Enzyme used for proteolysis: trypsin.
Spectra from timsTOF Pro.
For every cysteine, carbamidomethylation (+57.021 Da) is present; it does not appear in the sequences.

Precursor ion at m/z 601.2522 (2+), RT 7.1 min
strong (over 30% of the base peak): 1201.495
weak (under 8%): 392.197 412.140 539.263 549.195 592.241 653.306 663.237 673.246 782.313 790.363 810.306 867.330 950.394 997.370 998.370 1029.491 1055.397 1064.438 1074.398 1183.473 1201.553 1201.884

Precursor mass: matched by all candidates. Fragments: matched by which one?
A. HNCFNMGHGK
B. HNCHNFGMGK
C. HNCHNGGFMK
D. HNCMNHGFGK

HNCHNFGMGK, option B.

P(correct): 0.99
Ion assignments: y4 392.197, b3 412.140, y5 539.263, b4 549.195, precursor-H2O++ 592.241, y6 653.306, b5 663.237, a6 782.313, y7 790.363, b6 810.306, b7 867.330, y8 950.394, b8 998.370, b9 1055.397, y9 1064.438, precursor 1201.495